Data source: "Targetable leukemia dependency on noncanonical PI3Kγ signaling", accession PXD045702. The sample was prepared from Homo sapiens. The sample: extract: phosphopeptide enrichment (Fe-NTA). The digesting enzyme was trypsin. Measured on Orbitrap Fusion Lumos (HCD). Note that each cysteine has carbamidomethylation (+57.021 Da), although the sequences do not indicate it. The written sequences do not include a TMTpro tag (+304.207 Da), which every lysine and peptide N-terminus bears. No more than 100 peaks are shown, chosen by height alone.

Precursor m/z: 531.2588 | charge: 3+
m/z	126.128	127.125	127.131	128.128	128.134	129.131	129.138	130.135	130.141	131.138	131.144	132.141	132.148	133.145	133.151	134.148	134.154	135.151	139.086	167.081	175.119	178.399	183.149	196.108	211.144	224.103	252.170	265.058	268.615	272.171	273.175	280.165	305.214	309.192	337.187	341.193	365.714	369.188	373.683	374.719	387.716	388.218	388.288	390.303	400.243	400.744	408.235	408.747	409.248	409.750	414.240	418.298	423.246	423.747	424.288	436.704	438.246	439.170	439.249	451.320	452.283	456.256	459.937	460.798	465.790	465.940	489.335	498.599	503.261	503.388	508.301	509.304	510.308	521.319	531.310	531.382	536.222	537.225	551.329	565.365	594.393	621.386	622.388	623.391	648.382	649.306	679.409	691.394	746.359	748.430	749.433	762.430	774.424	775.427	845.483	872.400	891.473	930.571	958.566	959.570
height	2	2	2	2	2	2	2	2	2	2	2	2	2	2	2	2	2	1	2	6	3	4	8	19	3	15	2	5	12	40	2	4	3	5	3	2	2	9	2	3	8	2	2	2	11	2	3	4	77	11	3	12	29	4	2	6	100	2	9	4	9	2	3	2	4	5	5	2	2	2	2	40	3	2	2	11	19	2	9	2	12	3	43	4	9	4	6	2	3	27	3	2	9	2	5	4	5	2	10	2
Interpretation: FGLGS[+79.9663]PLPS[+79.9663]PR
Assignment confidence: very high
PTMs: phosphorylation on S5 and phosphorylation on S9; Chemical formula: C60[13C]7H109N15[15N]2O23P2; Precursor mass error: +0.8 ppm; Backbone bonds with an ion: 10 of 10; Observed mass: 1590.755 Da; Order not fixed by the main ion series: none
Matched peaks: 438.246 [y4-H3PO4]; 622.388 [b3]; 509.304 [b2]; 272.171 [y2]; 748.430 [b5-H3PO4]; 536.222 [y4]; 594.393 [a3]; 268.615 [y4++]; 958.566 [b7-H3PO4]; 452.283 [b1]; 551.329 [y5-H3PO4]; 648.382 [y6-H3PO4]; 439.249 [y4-H3PO4 iso1]; 183.149 [internal-PL-CO]; 436.704 [y8-H3PO4++]; 679.409 [b4]; 845.483 [b6-H3PO4]; 265.058 [internal-S[+79.9663]P]; 623.391 [b3 iso1]; 872.400 [y8-H3PO4]; 649.306 [y5]; 175.119 [y1]; 305.214 [whole tag]; 749.433 [b5-H3PO4 iso1]; 510.308 [b2 iso1]; 211.144 [internal-PL]; 746.359 [y6]; 133.145 [reporter]; 128.128 [reporter]; 127.125 [reporter]; 131.144 [reporter]; 341.193 [y3-H3PO4]; 127.131 [reporter]; 130.141 [reporter]; 131.138 [reporter]; 133.151 [reporter]; 132.148 [reporter]; 126.128 [reporter]; 134.154 [reporter]; 959.570 [b7-H3PO4 iso1]; 129.131 [reporter]; 129.138 [reporter]; 537.225 [y4 iso1]; 134.148 [reporter]; 132.141 [reporter]; 128.134 [reporter]; 439.170 [y3]; 273.175 [y2 iso1]; 130.135 [reporter]; 424.288 [a1]; 498.599 [prec-H3PO4+++]; 373.683 [y6++]; 135.151 [reporter]